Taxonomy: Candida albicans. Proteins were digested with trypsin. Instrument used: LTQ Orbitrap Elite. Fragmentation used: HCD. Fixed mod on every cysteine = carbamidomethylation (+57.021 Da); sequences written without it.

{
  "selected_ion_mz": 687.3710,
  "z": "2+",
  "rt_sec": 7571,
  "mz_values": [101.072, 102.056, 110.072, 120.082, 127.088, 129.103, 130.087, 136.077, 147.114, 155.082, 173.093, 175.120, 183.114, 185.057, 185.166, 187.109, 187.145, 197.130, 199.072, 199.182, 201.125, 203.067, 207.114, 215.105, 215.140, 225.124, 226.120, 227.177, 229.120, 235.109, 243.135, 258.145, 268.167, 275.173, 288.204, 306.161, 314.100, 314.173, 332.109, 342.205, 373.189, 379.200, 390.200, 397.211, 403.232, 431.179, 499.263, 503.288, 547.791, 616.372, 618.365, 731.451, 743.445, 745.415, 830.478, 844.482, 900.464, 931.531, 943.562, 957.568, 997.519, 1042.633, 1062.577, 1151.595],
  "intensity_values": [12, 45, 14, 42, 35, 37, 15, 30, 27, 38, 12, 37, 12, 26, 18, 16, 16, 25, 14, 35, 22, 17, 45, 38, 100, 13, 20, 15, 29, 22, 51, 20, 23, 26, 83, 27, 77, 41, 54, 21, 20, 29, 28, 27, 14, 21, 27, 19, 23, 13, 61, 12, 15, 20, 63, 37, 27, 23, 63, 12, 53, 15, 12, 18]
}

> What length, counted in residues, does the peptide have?
A total of 12 residues.

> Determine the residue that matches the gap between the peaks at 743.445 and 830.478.
For a gap of 87.033, the match is serine (S), with residue mass 87.032.

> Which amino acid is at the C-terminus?
Arginine, symbol R.

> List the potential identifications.
DSEVLSNLIDIR 99%

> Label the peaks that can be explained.
102.056 -> immonium E, 175.120 -> y1+, 185.057 -> b2-H2O+, 203.067 -> b2+, 288.204 -> y2+, 314.100 -> b3-H2O+, 332.109 -> b3+, 342.205 -> internal EVL, 403.232 -> y3+, 431.179 -> b4+, 743.445 -> y6+, 830.478 -> y7+, 943.562 -> y8+, 1042.633 -> y9+
Likely interfering peptide: ELATIVEIIDQK (2+, m/z 686.39): 147.114 -> y1+, 243.135 -> b2+, 275.173 -> y2+, 314.173 -> b3+, 390.200 -> y3+, 503.288 -> y4+, 616.372 -> y5+, 745.415 -> y6+, 844.482 -> y7+, 957.568 -> y8+